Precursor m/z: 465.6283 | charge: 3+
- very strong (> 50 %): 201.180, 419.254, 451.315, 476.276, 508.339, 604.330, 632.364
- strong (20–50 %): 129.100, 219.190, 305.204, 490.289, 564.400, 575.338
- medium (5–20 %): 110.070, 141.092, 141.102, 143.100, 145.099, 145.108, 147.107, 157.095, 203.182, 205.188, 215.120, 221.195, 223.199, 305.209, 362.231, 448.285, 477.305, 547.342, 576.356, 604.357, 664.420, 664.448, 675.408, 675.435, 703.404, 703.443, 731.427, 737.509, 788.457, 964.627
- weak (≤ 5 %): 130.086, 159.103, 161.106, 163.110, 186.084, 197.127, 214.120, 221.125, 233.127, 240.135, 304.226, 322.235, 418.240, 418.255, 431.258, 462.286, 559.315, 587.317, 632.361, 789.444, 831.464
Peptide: [+304.2054]-GNVGVGVGK[+304.2054], 99%
Chemical formula: C47[13C]14H107N17[15N]2O17 | Precursor error: +9.2 ppm | Share of listed intensity explained: 39% | Cleavages seen: 8 of 8 | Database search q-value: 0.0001 | Residues whose order the peaks leave open: none
Interpreted peaks: b2 = 476.276; b4 = 632.364; y2 = 508.339; y1 = 451.315; b3 = 575.338; intact tag = 305.209; b6 = 788.457; b1 = 362.231; y4 = 664.420; a2 = 448.285; b5 = 731.427; a3 = 547.342

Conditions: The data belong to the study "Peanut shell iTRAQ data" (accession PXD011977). Source species: Arachis hypogaea. The sample: run type: fraction series; material: shell; extract: high-pH reversed-phase peptide fraction; itraq channels: mixed treatment conditions. The peptides come from proteins digested with trypsin. Tandem mass spectra were obtained on TripleTOF 5600.